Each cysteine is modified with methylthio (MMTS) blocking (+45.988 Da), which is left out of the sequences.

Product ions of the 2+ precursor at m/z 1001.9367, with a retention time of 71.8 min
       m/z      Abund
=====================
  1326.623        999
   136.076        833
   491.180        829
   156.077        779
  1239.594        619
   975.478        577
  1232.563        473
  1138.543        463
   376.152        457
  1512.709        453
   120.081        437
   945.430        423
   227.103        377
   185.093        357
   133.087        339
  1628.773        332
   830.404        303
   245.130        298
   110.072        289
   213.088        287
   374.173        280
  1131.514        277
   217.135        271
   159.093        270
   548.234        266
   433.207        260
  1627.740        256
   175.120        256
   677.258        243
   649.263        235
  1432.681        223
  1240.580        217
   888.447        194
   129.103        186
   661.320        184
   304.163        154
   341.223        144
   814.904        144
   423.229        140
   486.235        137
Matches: {"DPYDWSTYSNLIDEER": "99%"}
Molecular formula: C88H123N21O33
Matched intensity: 58%
Protein match: Mitochondrial transcription factor 1 (MTF1, P14908)
Location: 101-116
Precursor neutral mass: 2001.859 Da
Stretches of unproven order: D1-P2, N10-L11
Fragment ions: 1326.623 y11; 136.076 immonium Y; 491.180 b4; 1239.594 y10; 975.478 y8; 1138.543 y9; 376.152 b3; 1512.709 y12; 185.093 a2; 213.088 b2; 159.093 immonium W; 548.234 y4; 433.207 y3; 1627.740 y13; 175.120 y1; 677.258 b5; 649.263 a5; 888.447 y7; 661.320 y5; 304.163 y2; 341.223 internal NLI

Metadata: The material is from Saccharomyces cerevisiae. Digestion enzyme: trypsin.